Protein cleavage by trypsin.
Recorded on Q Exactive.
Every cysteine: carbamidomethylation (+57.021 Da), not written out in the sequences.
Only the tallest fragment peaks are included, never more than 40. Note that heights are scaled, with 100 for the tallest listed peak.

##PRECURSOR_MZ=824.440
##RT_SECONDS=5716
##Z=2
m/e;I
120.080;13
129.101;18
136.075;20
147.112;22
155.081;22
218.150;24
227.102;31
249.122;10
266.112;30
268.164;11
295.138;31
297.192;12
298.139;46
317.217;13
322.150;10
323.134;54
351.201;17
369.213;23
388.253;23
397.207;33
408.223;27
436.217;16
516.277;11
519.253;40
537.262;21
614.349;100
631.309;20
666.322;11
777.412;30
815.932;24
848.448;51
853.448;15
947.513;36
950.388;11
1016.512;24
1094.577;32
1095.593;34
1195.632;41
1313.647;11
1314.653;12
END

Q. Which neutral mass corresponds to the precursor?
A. It comes to 1646.865 Da, via (m/z − 1.00728) × 2.

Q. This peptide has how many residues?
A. Number of residues: 16.

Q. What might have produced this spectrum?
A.
#1 QGPGLTFVAYPEAVAK | near certain

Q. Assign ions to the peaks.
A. 120.08 imm F | 129.10 y1-H2O | 136.08 imm Y | 147.11 y1 | 155.08 internal GP | 218.15 y2 | 227.10 internal PE | 249.12 internal TF | 266.11 b3-NH3 | 268.16 internal PGL | 298.14 internal PEA | 317.22 y3 | 322.15 b4-H2O | 323.13 b4-NH3 | 369.21 internal PGLT | 388.25 y4 | 397.21 internal PEAV | 436.22 b5-NH3 | 516.28 internal PGLTF | 537.26 b6-NH3 | 614.35 y6 | 777.41 y7 | 815.93 prec-NH3++ | 848.45 y8 | 853.45 b9-H2O | 947.51 y9 | 1016.51 b10-H2O | 1094.58 y10 | 1195.63 y11 | 1313.65 b13-H2O | 1314.65 b13-H2O isotope

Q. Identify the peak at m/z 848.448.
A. m/z 848.448 = y8; the last 8 residues (AYPEAVAK), charge 1+.

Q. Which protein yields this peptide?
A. Transporter (MEDL_42741, A0A8S3T8B2), residues 354 to 369.

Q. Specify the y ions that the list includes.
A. y1, y2, y3, y4, y6, y7, y8, y9, y10 and y11.